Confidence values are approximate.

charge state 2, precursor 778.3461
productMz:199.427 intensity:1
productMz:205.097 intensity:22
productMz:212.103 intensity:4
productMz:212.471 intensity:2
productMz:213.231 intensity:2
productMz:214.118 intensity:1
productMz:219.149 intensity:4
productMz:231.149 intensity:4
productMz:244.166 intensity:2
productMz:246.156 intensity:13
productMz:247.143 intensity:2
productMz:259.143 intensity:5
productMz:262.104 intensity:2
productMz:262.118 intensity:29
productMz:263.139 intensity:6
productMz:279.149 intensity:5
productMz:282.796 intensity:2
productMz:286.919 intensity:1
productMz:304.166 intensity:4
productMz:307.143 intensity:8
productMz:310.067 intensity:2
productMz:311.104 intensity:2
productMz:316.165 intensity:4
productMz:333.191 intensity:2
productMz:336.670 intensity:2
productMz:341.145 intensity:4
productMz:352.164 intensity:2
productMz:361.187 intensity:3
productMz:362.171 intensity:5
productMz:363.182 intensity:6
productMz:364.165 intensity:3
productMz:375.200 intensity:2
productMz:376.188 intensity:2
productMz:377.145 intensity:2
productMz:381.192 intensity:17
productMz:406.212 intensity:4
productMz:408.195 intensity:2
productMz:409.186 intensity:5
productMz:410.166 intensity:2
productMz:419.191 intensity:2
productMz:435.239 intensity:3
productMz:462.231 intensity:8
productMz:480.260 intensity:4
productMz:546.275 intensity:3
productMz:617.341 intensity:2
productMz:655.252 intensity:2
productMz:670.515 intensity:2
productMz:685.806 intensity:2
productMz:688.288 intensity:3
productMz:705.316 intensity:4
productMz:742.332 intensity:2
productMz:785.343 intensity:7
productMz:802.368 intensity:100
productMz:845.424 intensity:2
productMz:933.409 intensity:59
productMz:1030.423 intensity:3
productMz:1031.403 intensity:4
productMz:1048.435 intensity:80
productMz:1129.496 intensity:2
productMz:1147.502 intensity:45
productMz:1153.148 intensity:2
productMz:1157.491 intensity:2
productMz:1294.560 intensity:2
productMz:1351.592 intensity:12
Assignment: GFGFVDMPNESEAR, confident
Modifications: none
Monoisotopic mass: 1554.6773 Da
Error: +0.2 ppm
Share of listed intensity explained: 81%
Bonds covered: 10 of 13
Protein's organism: Chlorobaculum tepidum
Residues whose order the peaks leave open: G1-F2, N9-E10, A13-R14
Marked peaks: 246.156 y_2 | 375.200 y_3 | 462.231 y_4 | 705.316 y_6 | 802.368 y_7 | 933.409 y_8 | 1048.435 y_9 | 1147.502 y_10 | 1294.560 y_11 | 1351.592 y_12 | 205.097 b_2 | 262.118 b_3 | 409.186 b_4 | 688.288 y_6-NH3 | 785.343 y_7-NH3 | 1030.423 y_9-H2O | 1031.403 y_9-NH3 | 1129.496 y_10-H2O | 381.192 a_4 | 212.103 int(PN) | 219.149 int(FV-CO) | 247.143 int(FV) | 304.166 int(GFV) | 341.145 int(PNE) | 352.164 int(FGF) | 362.171 int(FVD) | 419.191 int(GFVD)

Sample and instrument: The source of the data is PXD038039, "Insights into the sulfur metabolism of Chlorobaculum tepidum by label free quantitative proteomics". Species of origin: Chlorobaculum tepidum TLS. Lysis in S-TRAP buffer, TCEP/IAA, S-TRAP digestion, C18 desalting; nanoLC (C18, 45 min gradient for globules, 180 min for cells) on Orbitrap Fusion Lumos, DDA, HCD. Sample conditions: material: whole cell lysate; time: 40 hours post incubation. Proteins were digested with trypsin. Dissociation method: HCD.